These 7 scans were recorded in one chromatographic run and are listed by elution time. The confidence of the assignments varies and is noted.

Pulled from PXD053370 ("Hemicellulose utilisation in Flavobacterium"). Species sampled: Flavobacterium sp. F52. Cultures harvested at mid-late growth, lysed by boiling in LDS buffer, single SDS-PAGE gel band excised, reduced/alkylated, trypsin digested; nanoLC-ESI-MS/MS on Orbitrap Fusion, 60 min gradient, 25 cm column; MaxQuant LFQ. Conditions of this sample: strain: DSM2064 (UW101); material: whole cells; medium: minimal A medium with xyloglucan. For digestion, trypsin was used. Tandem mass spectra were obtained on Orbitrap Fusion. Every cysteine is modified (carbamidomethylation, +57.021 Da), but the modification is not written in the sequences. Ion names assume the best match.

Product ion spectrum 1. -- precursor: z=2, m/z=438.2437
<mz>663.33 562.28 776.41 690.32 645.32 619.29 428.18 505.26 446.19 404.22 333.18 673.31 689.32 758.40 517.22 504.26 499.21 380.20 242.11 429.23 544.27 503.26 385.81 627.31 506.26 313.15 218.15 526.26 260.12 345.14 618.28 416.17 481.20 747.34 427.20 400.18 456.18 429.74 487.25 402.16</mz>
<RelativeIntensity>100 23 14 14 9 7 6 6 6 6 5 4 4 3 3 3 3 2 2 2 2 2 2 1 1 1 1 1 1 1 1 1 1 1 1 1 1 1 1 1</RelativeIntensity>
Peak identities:
242.11  int. TGT-H2O
260.12  int. TGT
333.18  y3
345.14  int. GTAD
404.22  y4
429.23  prec-H2O²⁺
487.25  y5-H2O
505.26  y5
544.27  y6-H2O
562.28  y6
645.32  y7-H2O
663.33  y7
758.40  y8-H2O
776.41  y8
Hits:
* VITGTADAK: secure, 99%
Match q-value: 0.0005; Neutral mass: 874.473 Da

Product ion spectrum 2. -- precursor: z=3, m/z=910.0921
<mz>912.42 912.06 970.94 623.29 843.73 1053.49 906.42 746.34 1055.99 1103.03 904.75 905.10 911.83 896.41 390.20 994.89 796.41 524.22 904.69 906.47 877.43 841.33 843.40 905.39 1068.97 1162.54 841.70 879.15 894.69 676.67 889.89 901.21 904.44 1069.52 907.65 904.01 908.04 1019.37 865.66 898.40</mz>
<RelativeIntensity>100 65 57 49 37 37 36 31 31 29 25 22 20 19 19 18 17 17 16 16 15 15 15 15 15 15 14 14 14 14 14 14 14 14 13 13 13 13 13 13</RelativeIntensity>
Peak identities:
390.20  y3
524.22  b4
623.29  b5
746.34  y13²⁺
843.40  y22³⁺
843.73  y22³⁺ M+1
1053.49  y19²⁺
1103.03  y20²⁺
Hits:
* AEHWVGINCGIMDQFSSVHGIENK: uncertain, 50%
* AEHWVGINCGIMDQFSSVHGLENK: outside chance, 10%
* something unlisted: uncertain, 40%
The I/L forms fit the peaks equally well.
Neutral mass: 2727.254 Da

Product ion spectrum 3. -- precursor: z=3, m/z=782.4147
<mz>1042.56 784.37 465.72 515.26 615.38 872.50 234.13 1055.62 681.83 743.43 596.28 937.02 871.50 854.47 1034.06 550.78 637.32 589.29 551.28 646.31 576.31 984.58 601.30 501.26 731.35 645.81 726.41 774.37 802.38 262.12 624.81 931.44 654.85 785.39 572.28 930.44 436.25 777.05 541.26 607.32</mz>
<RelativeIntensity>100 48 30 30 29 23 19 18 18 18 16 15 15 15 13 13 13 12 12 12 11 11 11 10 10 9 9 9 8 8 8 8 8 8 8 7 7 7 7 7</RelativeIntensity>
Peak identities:
234.13  a2
262.12  b2
436.25  y8²⁺
596.28  b11²⁺
615.38  y6
645.81  b12²⁺
646.31  b12²⁺ M+1
726.41  y7-NH3
743.43  y7
854.47  y8-NH3
871.50  y8
984.58  y9
1034.06  y20-NH3²⁺
1042.56  y20²⁺
1055.62  y10
Hits:
* NFPDGHPQVAQVAIQQGLNLAK: probable, 90%
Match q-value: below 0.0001; Neutral mass: 2344.222 Da

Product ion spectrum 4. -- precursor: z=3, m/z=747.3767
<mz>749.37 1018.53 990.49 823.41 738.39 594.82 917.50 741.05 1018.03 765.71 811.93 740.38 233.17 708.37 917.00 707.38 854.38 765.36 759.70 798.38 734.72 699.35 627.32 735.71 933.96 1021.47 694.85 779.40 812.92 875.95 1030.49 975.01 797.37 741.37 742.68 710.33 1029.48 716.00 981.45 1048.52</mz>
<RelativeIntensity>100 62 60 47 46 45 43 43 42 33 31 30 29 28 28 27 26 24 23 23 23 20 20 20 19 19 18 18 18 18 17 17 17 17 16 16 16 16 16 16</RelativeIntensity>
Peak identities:
233.17  a2
738.39  y14²⁺
741.37  prec-H2O³⁺
765.36  b6
797.37  y7
811.93  y15²⁺
854.38  y8
875.95  y16²⁺
990.49  b8
Hits:
* FLNDQFPKPLSVGPM[Oxidation]AGFMK: uncertain, 55%
* FLNDQFPKPLSVGPMAGFM[Oxidation]K: outside chance, 35%
Localization is not certain.
Neutral mass: 2239.108 Da

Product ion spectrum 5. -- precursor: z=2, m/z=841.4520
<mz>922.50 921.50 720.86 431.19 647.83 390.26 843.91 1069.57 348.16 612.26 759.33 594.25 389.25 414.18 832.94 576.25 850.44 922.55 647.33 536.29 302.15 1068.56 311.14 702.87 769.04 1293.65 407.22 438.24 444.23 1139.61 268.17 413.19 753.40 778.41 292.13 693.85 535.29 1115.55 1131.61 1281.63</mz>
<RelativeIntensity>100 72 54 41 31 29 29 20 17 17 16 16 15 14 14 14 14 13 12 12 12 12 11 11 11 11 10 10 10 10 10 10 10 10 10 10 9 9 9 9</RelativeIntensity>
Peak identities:
389.25  b3
647.33  y11²⁺
720.86  y12²⁺
832.94  prec-NH3²⁺
850.44  y7
1293.65  y11
Hits:
* KLFPAFQNLYLDGR: uncertain, 60%
* something unlisted: uncertain, 40%
Neutral mass: 1680.889 Da
Likely co-fragmented peptide: EFATYFPTATLQYK/2 at m/z 840.42, with b5 612.26, b6 759.33, y8 921.50, y9 1068.56

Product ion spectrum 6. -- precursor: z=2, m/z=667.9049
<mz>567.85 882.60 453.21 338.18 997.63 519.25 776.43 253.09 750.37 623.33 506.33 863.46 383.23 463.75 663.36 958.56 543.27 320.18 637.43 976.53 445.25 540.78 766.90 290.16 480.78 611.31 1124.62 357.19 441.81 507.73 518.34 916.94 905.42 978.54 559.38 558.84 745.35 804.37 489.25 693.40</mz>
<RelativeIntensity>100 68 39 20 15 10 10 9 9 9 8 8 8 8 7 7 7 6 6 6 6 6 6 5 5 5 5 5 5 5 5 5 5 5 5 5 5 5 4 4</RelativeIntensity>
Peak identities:
253.09  int. HD
338.18  b3
441.81  y8²⁺
453.21  b4
558.84  y10-H2O²⁺
559.38  y5
567.85  y10²⁺
776.43  b7
863.46  b8
882.60  y8
997.63  y9
Hits:
* SIHDPILSLIVK: probable, 90%
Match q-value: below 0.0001; Neutral mass: 1333.795 Da

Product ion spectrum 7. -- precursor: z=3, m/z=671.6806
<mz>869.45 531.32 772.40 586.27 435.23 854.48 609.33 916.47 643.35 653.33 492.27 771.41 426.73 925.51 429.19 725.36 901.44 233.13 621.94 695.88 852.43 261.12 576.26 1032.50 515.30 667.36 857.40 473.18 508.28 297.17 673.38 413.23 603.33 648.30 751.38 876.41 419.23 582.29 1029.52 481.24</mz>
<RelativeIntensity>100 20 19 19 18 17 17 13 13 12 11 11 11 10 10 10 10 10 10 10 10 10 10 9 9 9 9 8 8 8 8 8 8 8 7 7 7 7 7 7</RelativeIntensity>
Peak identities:
435.23  y7²⁺
508.28  y4
609.33  y5
772.40  y6
852.43  y7-NH3
869.45  y7
916.47  b9
Hits:
* GVAFALDELDIPYTFVSR: probable, 90%
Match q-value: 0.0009; Neutral mass: 2012.020 Da